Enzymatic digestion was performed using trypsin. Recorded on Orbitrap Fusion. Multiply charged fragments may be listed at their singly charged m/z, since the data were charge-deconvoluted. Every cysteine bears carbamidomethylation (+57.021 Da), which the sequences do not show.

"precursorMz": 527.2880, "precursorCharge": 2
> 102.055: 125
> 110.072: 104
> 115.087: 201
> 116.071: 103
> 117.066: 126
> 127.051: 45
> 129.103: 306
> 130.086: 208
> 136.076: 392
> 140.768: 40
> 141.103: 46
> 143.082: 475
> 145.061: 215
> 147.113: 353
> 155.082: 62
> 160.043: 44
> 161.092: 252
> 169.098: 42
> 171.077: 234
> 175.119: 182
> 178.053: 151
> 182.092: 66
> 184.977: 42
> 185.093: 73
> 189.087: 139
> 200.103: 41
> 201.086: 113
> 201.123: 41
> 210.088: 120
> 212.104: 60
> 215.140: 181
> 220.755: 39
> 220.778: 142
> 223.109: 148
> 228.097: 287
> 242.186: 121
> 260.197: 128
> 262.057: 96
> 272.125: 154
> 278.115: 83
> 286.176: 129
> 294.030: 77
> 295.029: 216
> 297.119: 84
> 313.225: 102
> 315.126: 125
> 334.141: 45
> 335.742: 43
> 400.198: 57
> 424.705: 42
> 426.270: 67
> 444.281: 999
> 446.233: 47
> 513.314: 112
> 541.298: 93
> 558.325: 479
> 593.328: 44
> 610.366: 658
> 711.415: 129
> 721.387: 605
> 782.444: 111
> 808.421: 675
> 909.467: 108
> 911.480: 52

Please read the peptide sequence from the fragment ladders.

The precursor appears at m/z 527.2880 with charge 2+; its neutral mass is 1052.561 Da.

In the y series, reading runs from the C-terminus and begins at water plus a proton (19.018):
y1 175.119: +156.101 = R
y? 513.314: +338.195 = a gap that this step does not resolve
y? 610.366: +97.052 = P
y? 711.415: +101.049 = T
Beyond the last y ion, up to the whole peptide (MH+): 342.15 = a gap that this step does not resolve

b series (read from the N-terminus; start 1.007, a proton):
b2 143.082: +142.075 = a gap consistent with A + A
b3 272.125: +129.043 = E

Between the cleavages of b 272.125 and y 711.415, by the precursor mass: 71.04 = A

From these steps alone: (142.075 Da)EATP(338.195 Da)R.

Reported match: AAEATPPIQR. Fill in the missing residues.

142.075: AA, 142.074 by calculation
338.195: PIQ, 338.195 by calculation
The whole peptide comes to 1052.561 Da, against 1052.561 measured.

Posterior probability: 99%
Marked peaks: 102.055 = imm E, 115.087 = a_2, 143.082 = b_2, 175.119 = y_1, 272.125 = b_3, 513.314 = y_4, 610.366 = y_5, 711.415 = y_6